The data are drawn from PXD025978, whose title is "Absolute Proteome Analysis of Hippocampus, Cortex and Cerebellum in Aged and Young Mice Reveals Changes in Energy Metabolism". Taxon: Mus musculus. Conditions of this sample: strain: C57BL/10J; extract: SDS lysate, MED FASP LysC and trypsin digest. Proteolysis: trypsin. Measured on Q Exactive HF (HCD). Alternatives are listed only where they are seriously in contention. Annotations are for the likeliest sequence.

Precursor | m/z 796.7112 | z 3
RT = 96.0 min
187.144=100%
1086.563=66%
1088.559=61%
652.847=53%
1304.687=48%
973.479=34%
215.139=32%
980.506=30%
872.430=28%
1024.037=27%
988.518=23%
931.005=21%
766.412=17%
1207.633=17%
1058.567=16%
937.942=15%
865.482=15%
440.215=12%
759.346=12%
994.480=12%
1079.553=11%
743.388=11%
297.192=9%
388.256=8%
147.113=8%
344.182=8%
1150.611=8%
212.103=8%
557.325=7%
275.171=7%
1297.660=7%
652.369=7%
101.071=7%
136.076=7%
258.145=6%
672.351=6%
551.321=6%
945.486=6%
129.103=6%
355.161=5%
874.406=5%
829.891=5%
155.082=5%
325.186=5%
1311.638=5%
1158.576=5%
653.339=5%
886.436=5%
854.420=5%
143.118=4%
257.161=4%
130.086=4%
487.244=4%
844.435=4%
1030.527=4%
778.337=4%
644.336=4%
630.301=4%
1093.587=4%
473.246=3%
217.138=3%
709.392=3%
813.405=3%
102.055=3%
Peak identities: 101.071 [immonium Q], 102.055 [a1], 129.103 [y1-18], 130.086 [y1-17], 136.076 [immonium Y], 147.113 [y1], 829.891 [y12^2], 886.436 [y13^2], 937.942 [y14^2], 994.480 [y15^2]
Proposed sequence: EGDVLCIYEAEMQWRRDFK, probability 90%
Formula: C105H158N28O32S2
Monoisotopic mass: 2387.1038 Da
Precursor mass error: +3.3 ppm
From protein: NADH dehydrogenase [ubiquinone] 1 beta subcomplex subunit 10 (Ndufb10, Q9DCS9)
Location: 79-97
Precursor neutral mass: 2387.112 Da